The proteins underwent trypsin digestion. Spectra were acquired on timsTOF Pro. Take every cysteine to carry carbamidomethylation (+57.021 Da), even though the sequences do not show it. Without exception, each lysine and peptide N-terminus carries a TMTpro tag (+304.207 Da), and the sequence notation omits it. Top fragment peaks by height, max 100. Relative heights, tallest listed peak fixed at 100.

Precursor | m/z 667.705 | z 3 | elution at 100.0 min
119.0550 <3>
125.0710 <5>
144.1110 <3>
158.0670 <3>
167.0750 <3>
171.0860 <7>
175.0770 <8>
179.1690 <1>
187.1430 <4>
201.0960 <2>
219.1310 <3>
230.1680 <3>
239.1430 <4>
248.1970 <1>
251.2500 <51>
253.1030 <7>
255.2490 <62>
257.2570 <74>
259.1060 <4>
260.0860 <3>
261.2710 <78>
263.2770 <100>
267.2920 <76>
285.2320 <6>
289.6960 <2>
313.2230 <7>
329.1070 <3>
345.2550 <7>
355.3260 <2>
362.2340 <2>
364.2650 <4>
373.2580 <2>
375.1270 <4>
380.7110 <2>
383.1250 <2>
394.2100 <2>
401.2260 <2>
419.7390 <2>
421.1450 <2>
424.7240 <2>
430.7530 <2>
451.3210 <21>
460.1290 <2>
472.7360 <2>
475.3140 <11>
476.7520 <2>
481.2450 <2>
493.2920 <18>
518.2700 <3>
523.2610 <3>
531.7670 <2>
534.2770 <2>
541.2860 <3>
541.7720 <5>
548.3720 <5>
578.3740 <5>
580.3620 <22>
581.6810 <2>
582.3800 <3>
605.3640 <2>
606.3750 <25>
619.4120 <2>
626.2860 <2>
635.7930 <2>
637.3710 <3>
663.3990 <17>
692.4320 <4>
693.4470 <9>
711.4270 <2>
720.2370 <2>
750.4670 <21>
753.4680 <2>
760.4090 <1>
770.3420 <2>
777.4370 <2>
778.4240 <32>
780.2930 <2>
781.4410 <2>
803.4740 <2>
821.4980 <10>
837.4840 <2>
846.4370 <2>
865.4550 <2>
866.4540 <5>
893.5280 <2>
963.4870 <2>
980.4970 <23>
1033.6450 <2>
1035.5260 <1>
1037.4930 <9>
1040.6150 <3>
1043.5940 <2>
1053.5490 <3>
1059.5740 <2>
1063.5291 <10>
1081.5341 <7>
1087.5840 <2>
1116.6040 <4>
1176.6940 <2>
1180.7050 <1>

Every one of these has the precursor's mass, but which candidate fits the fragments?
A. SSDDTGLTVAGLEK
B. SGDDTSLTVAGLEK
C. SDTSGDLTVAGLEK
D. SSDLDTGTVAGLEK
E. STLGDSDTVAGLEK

E, sequence STLGDSDTVAGLEK.

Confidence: secure
Matched peaks: 451.3210 (y(1)), 580.3620 (y(2)), 693.4470 (y(3)), 750.4670 (y(4)), 821.4980 (y(5)), 493.2920 (b(2)), 606.3750 (b(3)), 663.3990 (b(4)), 778.4240 (b(5)), 865.4550 (b(6)), 980.4970 (b(7)), 1081.5341 (b(8)), 760.4090 (b(5)-H2O), 1063.5291 (b(8)-H2O), 578.3740 (a(3)), 260.0860 (int(GDS))